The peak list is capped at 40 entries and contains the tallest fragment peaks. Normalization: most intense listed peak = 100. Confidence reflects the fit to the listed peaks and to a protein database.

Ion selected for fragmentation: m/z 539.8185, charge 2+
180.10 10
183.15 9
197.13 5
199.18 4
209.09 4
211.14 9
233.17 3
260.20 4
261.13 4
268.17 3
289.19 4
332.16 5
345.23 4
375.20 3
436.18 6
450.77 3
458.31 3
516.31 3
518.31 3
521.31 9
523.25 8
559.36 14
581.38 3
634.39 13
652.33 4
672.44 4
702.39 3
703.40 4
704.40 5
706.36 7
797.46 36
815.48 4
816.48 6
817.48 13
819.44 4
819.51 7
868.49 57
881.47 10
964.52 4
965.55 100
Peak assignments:
y2	260.20
y4	521.31
y5	634.39
y6	797.46
y7	868.49
y8	965.55
b2	211.14
b7	819.44
a2	183.15
int. PAY	332.16
int. LNF	375.20
int. PAYLNF	706.36
What it could be:
* LPAYLNFIK (prob. 99%)
Modifications: none; Elemental formula: C54H83N11O12; Mass error: +0.2 ppm; Intensity explained: 63%; Bond coverage: 6 of 8; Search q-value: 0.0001; Protein match: Protein SQS1 (SQS1, P53866); Neutral mass: 1077.622 Da

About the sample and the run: The sample was prepared from Saccharomyces cerevisiae. Sample details: material: affinity pull-down eluate. Digested with trypsin. The data come from Orbitrap Fusion Lumos. Multiply charged fragments may be listed at their singly charged m/z, since the data were charge-deconvoluted.